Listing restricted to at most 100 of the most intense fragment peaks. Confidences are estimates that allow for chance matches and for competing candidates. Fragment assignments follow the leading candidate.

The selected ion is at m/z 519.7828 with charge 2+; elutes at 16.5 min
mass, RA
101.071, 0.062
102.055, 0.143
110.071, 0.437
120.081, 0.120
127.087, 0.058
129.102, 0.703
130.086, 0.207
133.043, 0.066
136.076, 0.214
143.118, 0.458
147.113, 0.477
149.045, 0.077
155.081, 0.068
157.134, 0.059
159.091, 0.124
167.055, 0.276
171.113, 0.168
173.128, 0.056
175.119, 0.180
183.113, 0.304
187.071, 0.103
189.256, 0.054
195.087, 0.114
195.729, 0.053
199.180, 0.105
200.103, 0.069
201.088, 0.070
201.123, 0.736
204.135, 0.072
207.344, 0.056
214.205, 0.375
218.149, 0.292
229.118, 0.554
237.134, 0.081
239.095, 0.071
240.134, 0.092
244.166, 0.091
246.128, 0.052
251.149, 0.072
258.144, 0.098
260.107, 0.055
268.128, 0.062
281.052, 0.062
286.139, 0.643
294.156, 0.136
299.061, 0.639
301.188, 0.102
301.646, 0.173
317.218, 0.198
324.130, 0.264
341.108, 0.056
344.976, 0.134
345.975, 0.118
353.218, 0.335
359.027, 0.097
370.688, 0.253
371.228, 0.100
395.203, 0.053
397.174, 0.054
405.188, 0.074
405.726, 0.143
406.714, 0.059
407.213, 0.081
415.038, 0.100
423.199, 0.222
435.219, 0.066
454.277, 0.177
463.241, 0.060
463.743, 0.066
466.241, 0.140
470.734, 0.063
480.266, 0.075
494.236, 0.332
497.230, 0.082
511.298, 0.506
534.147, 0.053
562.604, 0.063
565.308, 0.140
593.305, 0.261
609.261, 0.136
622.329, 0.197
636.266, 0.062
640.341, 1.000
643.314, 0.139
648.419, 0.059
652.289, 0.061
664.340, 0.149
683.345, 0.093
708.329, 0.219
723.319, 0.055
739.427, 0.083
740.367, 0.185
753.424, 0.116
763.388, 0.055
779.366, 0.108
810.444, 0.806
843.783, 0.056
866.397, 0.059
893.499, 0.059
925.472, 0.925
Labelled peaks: y1+ +K at 147.113, y2+ +A at 218.149, y3+ +V at 317.218, y4+ +H at 454.277, y5+ +G at 511.298, y6+ +E at 640.341, y7+ +I at 753.424, y8+ +G at 810.444, y8++ at 405.726, y9+ +D at 925.472, y9++ at 463.241, b2+ +LD at 229.118, b3+ +G at 286.139, y1-H2O+ at 129.102, y1-NH3+ at 130.086, y6-H2O+ at 622.329, b3-H2O+ at 268.128, a2+ at 201.123, a3+ at 258.144, int(GI-CO) at 143.118, int(GI) at 171.113, int(EG) at 187.071, int(GH) at 195.087, int(HV) at 237.134, int(GHV) at 294.156, int(EGH) at 324.130, int(EGHV) at 423.199, imm E at 102.055, imm H at 110.071, y9++ M+1 at 463.743
Putative IDs:
1) LDGIEGHVAK (prob. 0.99)
Modifications: none | Calculated monoisotopic mass: 1037.5506 Da | Mass error: +0.5 ppm | Protein match: Alpha-2-antiplasmin isoform X1 (serpinf2.L, A0A1L8HD88) | Location: 413-422 | Order not shown by the fragments: none

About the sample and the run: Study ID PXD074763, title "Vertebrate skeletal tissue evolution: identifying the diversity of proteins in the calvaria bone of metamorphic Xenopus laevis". The specimen is from Xenopus laevis. Sample details: material: calvaria bone (frontoparietal); time: stage NF60 (metamorphic tadpole). Digestion was done with trypsin. Spectra were recorded on Q Exactive HF-X using HCD fragmentation.